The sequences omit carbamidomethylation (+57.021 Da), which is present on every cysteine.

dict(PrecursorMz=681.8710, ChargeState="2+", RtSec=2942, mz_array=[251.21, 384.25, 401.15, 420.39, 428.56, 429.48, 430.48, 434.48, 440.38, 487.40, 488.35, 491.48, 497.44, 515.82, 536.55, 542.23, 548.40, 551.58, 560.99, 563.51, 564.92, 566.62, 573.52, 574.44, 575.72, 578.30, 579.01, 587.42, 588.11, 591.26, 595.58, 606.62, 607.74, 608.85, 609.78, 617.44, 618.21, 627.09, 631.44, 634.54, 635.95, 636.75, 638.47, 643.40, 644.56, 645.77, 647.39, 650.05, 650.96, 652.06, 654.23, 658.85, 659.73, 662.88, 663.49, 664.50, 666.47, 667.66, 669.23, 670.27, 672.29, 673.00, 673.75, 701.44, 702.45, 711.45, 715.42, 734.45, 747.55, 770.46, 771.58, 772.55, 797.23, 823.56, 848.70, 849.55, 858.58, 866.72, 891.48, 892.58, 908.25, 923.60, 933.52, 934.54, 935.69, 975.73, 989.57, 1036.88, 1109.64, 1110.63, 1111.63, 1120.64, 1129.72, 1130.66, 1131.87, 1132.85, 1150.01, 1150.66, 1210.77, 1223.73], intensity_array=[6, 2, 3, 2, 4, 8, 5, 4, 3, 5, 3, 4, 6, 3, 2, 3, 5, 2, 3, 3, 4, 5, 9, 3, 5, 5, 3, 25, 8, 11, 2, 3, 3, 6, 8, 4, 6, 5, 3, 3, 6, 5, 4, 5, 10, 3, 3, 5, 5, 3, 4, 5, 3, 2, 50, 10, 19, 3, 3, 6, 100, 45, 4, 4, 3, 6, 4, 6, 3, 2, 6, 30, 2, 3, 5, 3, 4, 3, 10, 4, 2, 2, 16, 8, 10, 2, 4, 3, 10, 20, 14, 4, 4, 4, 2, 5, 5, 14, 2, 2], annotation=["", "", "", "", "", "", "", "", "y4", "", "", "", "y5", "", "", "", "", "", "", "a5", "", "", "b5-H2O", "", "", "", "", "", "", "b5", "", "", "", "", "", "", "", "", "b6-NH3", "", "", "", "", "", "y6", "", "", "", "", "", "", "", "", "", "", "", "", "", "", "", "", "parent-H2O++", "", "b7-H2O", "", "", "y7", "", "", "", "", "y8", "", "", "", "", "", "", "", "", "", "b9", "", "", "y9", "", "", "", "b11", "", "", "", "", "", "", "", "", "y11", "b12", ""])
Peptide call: IVNTYGAFGSVTK[Label:13C(6)]
Match probability: 0.99
Molecular formula: C56[13C]6H97N15O19
Matched intensity: 23%
Bond coverage: 9 of 12
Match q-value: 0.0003
From protein: Lipase maturation factor 1 (Lmf1, Q3U3R4)
Protein positions: 404-416
Taxon: Mus musculus
Precursor neutral mass: 1361.727 Da

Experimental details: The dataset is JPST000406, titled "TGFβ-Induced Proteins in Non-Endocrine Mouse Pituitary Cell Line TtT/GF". The sample derives from Mus musculus. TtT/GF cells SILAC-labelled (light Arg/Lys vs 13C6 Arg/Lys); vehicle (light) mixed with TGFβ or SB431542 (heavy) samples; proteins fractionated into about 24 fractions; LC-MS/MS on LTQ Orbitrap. Experimental condition: strain: TtT/GF; material: cultured cells; silac mix: vehicle (light) and SB431542 TGFβ receptor I inhibitor (heavy); fraction: fraction 15. The protein sample was treated with trypsin for digestion. The measurements were made on LTQ Orbitrap. Expect fragment mass errors of up to 0.5 m/z.